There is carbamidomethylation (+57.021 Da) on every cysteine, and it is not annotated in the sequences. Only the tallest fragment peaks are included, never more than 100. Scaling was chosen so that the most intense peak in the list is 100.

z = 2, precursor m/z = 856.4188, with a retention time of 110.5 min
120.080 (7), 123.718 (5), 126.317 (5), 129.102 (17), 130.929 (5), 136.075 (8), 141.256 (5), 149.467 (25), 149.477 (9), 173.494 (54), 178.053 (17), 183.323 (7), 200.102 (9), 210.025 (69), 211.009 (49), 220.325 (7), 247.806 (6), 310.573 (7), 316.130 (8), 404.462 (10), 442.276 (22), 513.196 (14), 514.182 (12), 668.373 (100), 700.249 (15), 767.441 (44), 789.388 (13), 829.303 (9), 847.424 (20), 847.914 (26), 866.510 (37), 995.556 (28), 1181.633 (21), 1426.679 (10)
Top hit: QASEDWEVVPEPVAR
Chance of being right: 99%
Molecular formula: C75H114N20O26
Backbone bonds with an ion: 7 of 14
Protein match: Deoxycytidine kinase (Dck, P43346)
Residues: 43-57
Observed mass: 1710.823 Da
Order not shown by the fragments: Q1-A2, S3-D5, P10-E11, P12-R15
Peak labels: 200.102 b2, 316.130 int(WE), 442.276 y4, 513.196 b5-H2O, 514.182 b5-NH3, 668.373 y6, 767.441 y7, 829.303 b7-NH3, 866.510 y8, 995.556 y9, 1181.633 y10

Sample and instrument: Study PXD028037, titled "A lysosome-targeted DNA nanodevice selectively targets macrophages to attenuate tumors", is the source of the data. The sample was sourced from Mus musculus. The proteins had been digested by trypsin. MS2 spectra: HCD, acquired on Orbitrap Fusion Lumos.